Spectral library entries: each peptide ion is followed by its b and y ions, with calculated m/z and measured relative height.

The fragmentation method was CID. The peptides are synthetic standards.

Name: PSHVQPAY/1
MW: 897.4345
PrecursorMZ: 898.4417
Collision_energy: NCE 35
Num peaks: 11
253.118 1 y2
322.151 7 b3
350.171 4 y3
421.219 17 b4
478.230 14 y4
549.278 100 b5
577.298 1 y5
646.331 5 b6
714.357 23 y6
717.368 35 b7
801.389 4 y7

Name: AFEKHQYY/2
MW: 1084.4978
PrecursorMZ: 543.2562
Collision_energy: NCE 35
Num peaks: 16
182.081 12 y1
219.113 24 b2
345.145 31 y2
348.155 6 b3
371.188 17 b6²⁺
434.203 19 y6²⁺
452.719 100 b7²⁺
473.203 6 y3
476.250 3 b4
507.738 27 y7²⁺
610.262 13 y4
613.309 7 b5
738.357 25 y5
741.368 49 b6
867.400 36 y6
904.431 10 b7

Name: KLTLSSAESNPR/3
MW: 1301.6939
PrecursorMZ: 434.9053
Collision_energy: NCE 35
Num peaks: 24
175.119 2 y1
237.127 10 y4²⁺
242.186 4 b2
272.172 52 y2
301.648 12 y5²⁺
337.167 27 y6²⁺
343.234 6 b3
351.213 29 b7²⁺
380.683 15 y7²⁺
386.215 27 y3
415.735 100 b8²⁺
424.199 10 y8²⁺
456.318 13 b4
459.251 29 b9²⁺
473.247 81 y4
516.272 42 b10²⁺
531.265 2 y10²⁺
543.350 17 b5
587.807 4 y11²⁺
602.289 56 y5
630.382 29 b6
673.326 4 y6
701.419 25 b7
830.462 10 b8

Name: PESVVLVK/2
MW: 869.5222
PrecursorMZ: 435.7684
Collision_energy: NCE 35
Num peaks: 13
147.113 7 y1
227.103 27 b2
246.181 7 y2
314.135 5 b3
359.265 5 y3
413.203 4 b4
458.334 6 y4
512.271 4 b5
557.402 7 y5
625.356 13 b6
644.434 100 y6
724.424 6 b7
773.477 25 y7

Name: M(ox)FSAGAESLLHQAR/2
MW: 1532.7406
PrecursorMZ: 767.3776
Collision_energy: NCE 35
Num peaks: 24
246.156 5 y2
295.111 21 b2
374.215 32 y3
382.143 11 b3
511.274 100 y4
541.291 11 y10²⁺
576.810 21 y11²⁺
581.239 5 b6
620.326 37 y12²⁺
624.358 58 y5
693.860 11 y13²⁺
710.281 16 b7
737.442 37 y6
824.474 74 y7
910.398 11 b9
953.516 58 y8
1023.482 16 b10
1024.553 37 y9
1081.575 79 y10
1152.612 42 y11
1160.541 26 b11
1239.644 32 y12
1288.599 16 b12
1359.636 11 b13

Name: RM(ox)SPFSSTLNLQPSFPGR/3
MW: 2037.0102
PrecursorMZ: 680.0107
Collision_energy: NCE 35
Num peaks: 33
329.193 21 y3
330.677 15 y6²⁺
391.176 1 b3
394.706 2 y7²⁺
451.248 2 y8²⁺
476.262 7 y4
508.270 3 y9²⁺
512.250 5 b9²⁺
563.294 7 y5
564.812 4 y10²⁺
569.271 16 b10²⁺
615.336 5 y11²⁺
625.814 62 b11²⁺
635.297 5 b5
658.852 8 y12²⁺
660.346 100 y6
689.843 21 b12²⁺
722.329 4 b6
738.369 2 b13²⁺
775.902 1 y14²⁺
781.885 5 b14²⁺
788.405 24 y7
809.361 3 b7
855.419 37 b15²⁺
867.944 4 y16²⁺
901.489 5 y8
910.409 5 b8
932.457 2 b17²⁺
1015.532 7 y9
1023.493 7 b9
1137.536 4 b10
1250.620 3 b11
1378.678 6 b12

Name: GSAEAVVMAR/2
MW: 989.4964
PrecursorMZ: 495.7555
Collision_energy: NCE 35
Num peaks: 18
175.119 5 y1
216.098 2 b3
246.156 24 y2
345.140 15 b4
377.197 57 y3
388.210 3 y7²⁺
416.178 31 b5
423.729 20 y8²⁺
467.245 1 y9²⁺
476.265 100 y4
515.246 55 b6
575.333 73 y5
614.314 43 b7
646.370 54 y6
745.355 26 b8
775.413 18 y7
816.392 11 b9
846.450 6 y8

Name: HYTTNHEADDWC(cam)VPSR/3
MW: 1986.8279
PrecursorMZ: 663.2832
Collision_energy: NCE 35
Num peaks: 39
229.640 1 y4²⁺
262.151 2 y2
301.130 33 b2
309.138 1 b5²⁺
359.204 65 y3
377.667 35 b6²⁺
402.177 6 b3
442.188 80 b7²⁺
458.272 35 y4
460.208 3 y7²⁺
477.707 25 b8²⁺
503.225 4 b4
517.722 22 y8²⁺
535.220 70 b9²⁺
553.240 4 y9²⁺
592.734 100 b10²⁺
617.268 28 b5
618.303 76 y5
686.291 36 y11²⁺
743.312 7 y12²⁺
754.327 15 b6
765.789 52 b12²⁺
793.836 8 y13²⁺
804.382 63 y6
815.323 57 b13²⁺
844.360 90 y14²⁺
863.849 1 b14²⁺
883.369 4 b7
907.365 5 b15²⁺
919.409 37 y7
925.892 75 y15²⁺
954.406 1 b8
1034.436 34 y8
1069.433 2 b9
1105.473 53 y9
1184.460 5 b10
1234.516 13 y10
1370.540 1 b11
1371.575 2 y11

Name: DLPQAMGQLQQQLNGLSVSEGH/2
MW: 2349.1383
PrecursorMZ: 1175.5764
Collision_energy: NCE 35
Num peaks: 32
429.173 10 y4
525.267 4 b5
528.241 4 y5
615.273 19 y6
656.307 4 b6
713.329 1 b7
728.357 3 y7
785.379 13 y8
841.387 4 b8
899.422 18 y9
948.965 2 y18²⁺
954.471 9 b9
1012.506 14 y10
1061.521 100 y20²⁺
1082.530 7 b10
1118.063 3 y21²⁺
1140.564 8 y11
1210.589 5 b11
1268.623 7 y12
1338.647 8 b12
1396.682 8 y13
1451.731 11 b13
1509.766 9 y14
1565.774 7 b14
1622.796 2 b15
1637.824 2 y15
1694.846 13 y16
1735.880 10 b16
1822.912 2 b17
1825.886 4 y17
1896.923 2 y18
1921.980 5 b18

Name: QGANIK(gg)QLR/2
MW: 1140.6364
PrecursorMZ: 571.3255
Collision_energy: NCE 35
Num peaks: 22
175.119 27 y1
186.087 4 b2
257.124 4 b3
288.203 33 y2
329.703 3 y4²⁺
363.698 2 b6²⁺
371.167 11 b4
386.245 13 y5²⁺
416.262 80 y3
427.728 5 b7²⁺
443.267 20 y6²⁺
478.785 21 y7²⁺
484.251 29 b5
507.296 19 y8²⁺
658.399 100 y4
726.389 13 b6
771.484 17 y5
854.448 2 b7
885.526 11 y6
956.564 5 y7
967.532 11 b8
1013.585 3 y8